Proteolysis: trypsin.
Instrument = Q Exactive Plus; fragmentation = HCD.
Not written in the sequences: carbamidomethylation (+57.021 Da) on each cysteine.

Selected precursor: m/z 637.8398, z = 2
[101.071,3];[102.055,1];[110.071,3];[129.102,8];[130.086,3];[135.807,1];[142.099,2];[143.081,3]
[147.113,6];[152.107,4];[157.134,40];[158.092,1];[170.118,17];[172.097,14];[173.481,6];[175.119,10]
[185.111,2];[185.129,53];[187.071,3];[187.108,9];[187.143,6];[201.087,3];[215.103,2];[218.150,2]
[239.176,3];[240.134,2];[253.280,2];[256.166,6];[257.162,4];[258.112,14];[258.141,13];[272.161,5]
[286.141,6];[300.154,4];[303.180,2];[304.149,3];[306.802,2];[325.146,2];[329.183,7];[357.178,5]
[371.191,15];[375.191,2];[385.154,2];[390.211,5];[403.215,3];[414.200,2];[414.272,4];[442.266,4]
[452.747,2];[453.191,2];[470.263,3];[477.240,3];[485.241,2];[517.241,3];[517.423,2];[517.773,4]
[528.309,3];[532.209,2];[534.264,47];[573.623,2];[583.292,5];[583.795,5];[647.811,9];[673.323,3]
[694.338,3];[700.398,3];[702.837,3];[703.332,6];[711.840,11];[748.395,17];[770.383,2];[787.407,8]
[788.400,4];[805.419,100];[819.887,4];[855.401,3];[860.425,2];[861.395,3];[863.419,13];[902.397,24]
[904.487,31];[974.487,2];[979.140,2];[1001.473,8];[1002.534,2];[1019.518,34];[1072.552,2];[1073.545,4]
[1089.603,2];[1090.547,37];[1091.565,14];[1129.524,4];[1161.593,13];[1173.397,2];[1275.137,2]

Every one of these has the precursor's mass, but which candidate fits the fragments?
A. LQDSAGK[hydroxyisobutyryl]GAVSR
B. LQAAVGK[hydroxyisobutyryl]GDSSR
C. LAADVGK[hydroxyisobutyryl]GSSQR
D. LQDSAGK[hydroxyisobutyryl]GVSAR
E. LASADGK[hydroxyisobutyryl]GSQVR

Answer: C

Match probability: 90%
Labelled peaks:
  101.07 imm(Q)
  143.08 int(AA)
  157.13 a2
  158.09 y1-NH3
  175.12 y1
  185.13 b2
  187.07 int(AD)
  187.11 int(DV-CO)
  215.10 int(DV)
  256.17 b3
  272.16 int(GK[hydroxyisobutyryl])
  286.14 int(ADV)
  303.18 y2
  329.18 int(GK[hydroxyisobutyryl]G)
  357.18 int(AADV)
  371.19 b4
  390.21 y3
  403.22 y7++
  442.27 a5
  452.75 y8++
  470.26 b5
  477.24 y4
  517.24 y5-NH3
  534.26 y5
  748.40 y6
  787.41 y7-H2O
  788.40 y7-NH3
  805.42 y7
  904.49 y8
  1019.52 y9
  1072.55 y10-H2O
  1090.55 y10
  1161.59 y11